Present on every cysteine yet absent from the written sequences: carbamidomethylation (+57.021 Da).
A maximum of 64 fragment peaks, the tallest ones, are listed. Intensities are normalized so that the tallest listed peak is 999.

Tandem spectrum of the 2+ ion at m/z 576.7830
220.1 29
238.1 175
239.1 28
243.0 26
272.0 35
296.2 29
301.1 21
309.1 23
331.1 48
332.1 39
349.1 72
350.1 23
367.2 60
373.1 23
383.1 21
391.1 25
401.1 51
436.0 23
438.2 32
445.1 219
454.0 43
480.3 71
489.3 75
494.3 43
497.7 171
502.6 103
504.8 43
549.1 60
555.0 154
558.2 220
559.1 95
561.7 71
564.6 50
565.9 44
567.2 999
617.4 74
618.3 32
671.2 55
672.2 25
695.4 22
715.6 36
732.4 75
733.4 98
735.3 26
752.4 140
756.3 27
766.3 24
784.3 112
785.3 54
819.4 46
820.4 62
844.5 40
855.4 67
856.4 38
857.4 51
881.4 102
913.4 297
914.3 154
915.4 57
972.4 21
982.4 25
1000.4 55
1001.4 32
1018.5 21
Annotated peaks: {"309.1": "y2 +QR(+6)", "438.2": "y3 +E", "695.4": "y5 +EQ", "752.4": "y6 +G", "881.4": "y7 +E", "497.7": "y8^2 +I", "272.0": "b3 +SAI", "401.1": "b4 +E", "844.5": "b8", "972.4": "b9 +Q", "735.3": "y6-NH3", "383.1": "b4-H2O", "373.1": "a4"}
Candidate: SAIEGEQEQR(+6) [90%]
Modified residues: a heavy SILAC label on R10
Chemical formula: C39[13C]6H75N15O20
Theoretical neutral mass: 1151.5514 Da
Cleavages seen: 7 of 9
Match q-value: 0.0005
Residues whose order the peaks leave open: S1-A2, E6-Q7

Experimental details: The sample originates from Homo sapiens. Conditions of this sample: strain: Flp-In T-REx 293; material: cells; time: 3 h induction. Digest: trypsin. Measured on LTQ Orbitrap Elite. Fragment masses are of low resolution, good to about 0.5 m/z.